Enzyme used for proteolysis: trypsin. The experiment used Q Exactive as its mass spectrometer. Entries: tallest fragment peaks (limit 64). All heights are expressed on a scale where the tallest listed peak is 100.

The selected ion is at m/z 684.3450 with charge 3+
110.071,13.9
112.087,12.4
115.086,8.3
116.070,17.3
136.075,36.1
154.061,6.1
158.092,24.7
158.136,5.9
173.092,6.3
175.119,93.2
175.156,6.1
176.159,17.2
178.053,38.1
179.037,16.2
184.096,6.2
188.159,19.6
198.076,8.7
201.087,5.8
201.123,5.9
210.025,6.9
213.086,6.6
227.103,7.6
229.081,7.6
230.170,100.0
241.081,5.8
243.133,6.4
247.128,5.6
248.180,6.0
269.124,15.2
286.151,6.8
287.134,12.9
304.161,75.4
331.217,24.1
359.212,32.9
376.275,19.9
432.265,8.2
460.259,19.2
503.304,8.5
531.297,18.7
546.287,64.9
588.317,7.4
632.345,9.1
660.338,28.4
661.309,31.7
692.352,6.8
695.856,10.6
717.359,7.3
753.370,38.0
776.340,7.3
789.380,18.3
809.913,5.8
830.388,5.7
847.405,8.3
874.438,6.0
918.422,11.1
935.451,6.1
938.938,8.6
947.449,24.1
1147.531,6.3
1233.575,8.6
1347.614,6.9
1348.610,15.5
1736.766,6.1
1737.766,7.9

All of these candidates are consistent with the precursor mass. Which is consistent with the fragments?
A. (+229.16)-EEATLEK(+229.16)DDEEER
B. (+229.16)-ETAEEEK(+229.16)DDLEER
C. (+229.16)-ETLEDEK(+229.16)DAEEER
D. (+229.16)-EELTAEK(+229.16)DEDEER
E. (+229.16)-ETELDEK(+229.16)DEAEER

Answer: B
Matched b and y ions stand at 7 for A, 15 for B, 7 for C, 6 for D and 7 for E.

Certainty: 0.99
Fragment matches:
112.087	Imm-R-NH3
158.092	y1-NH3
173.092	internal TA
175.119	y1
201.087	internal AE
230.170	intact tag
243.133	internal LE
286.151	y2-H2O
287.134	y2-NH3
304.161	y2
331.217	a1
359.212	b1
432.265	a2
460.259	b2
503.304	a3
531.297	b3
546.287	y4
588.317	internal K(+229.16)DD
632.345	a4
660.338	b4
661.309	y5
695.856	b8++
717.359	internal EK(+229.16)DD
753.370	b9++
776.340	y6
789.380	b5
809.913	b10++
874.438	b11++
918.422	b6